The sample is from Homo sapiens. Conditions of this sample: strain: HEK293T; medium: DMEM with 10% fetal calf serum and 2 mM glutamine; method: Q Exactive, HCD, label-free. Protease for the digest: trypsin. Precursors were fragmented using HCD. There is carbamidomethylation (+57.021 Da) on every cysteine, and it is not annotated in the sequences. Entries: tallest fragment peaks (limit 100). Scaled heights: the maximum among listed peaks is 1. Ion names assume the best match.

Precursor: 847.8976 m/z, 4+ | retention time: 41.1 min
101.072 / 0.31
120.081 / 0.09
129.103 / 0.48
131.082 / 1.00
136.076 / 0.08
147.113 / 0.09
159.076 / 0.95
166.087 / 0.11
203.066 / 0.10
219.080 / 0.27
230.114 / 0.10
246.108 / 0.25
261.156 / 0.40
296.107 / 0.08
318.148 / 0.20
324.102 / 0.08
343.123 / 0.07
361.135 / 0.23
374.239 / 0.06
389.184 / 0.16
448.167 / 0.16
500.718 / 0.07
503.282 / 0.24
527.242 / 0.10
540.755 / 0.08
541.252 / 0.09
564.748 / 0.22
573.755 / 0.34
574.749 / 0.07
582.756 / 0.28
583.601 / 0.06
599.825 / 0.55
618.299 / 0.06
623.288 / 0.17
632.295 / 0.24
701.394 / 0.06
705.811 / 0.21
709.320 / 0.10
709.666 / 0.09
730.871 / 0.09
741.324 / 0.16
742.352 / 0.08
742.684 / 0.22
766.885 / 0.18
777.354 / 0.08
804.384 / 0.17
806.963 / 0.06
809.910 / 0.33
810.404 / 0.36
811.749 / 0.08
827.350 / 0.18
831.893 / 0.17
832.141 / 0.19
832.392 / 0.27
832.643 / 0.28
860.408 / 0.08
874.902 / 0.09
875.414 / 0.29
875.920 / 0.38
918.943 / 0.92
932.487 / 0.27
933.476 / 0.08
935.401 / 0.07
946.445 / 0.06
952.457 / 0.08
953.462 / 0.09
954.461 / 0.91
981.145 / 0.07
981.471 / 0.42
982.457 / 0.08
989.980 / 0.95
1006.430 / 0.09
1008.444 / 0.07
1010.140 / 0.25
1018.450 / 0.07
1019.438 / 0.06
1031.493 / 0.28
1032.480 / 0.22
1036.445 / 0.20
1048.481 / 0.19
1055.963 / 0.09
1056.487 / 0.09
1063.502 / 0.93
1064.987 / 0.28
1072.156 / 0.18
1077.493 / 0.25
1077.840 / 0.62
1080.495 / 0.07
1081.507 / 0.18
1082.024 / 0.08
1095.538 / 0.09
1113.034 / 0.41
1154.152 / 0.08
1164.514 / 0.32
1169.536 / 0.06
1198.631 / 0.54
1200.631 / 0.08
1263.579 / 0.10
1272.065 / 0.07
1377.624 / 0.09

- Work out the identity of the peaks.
  147.113 is y1, 261.156 is y2, 131.082 is y2 2+, 374.239 is y3, 503.282 is y4, 618.299 is y5, 860.408 is y7, 1198.631 is y10, 599.825 is y10 2+, 730.871 is y12 2+, 809.910 is y14 2+, 875.414 is y15 2+, 918.943 is y16 2+, 954.461 is y17 2+, 989.980 is y18 2+, 1063.502 is y19 2+, 1113.034 is y20 2+, 742.352 is y20 3+, 981.145 is y27 3+, 1010.140 is y28 3+, 1048.481 is y29 3+, 1077.493 is y30 3+, 159.076 is b2, 246.108 is b3, 361.135 is b4, 448.167 is b5, 935.401 is b10, 1036.445 is b11, 1164.514 is b12, 582.756 is b12 2+, 1263.579 is b13, 632.295 is b13 2+, 705.811 is b14 2+, 741.324 is b15 2+, 1081.507 is b31 3+, 129.103 is y1-H2O, 981.471 is y18-NH3 2+, 1031.493 is y19-CH4SO 2+, 343.123 is b4-H2O, 1018.450 is b11-H2O, 1019.438 is b11-NH3, 573.755 is b12-H2O 2+, 623.288 is b13-H2O 2+, 1377.624 is b27-NH3 2+, 831.893 is precursor-CH4SO 4+, 203.066 is internal-SD, 219.080 is internal-M[Oxidation]A, 230.114 is internal-TQ, 318.148 is internal-VM[Oxidation]A, 389.184 is internal-VM[Oxidation]AA, 101.072 is immonium Q, 120.081 is immonium F, 832.141 is precursor-CH4SO 4+ 13C, 832.392 is precursor-CH4SO 4+ 13C2, 832.643 is precursor-CH4SO 4+ 13C3, 875.920 is y15 2+ 13C

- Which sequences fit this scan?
  * SASDSSGKQSTQVM[Oxidation]AASMSAFDPLKNQDEINK | 99%

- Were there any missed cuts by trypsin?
  The enzyme failed to cut after K8 and K25, giving a count of 2.

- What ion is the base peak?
  Ion y2 2+ is the peak at m/z 131.082: the last 2 residues (NK), charge 2+.

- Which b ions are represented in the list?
  b2, b3, b4, b5, b10, b11, b12, b13, b14, b15 and b31.

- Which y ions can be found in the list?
  y1, y2, y3, y4, y5, y7, y10, y12, y14, y15, y16, y17, y18, y19, y20, y27, y28, y29 and y30.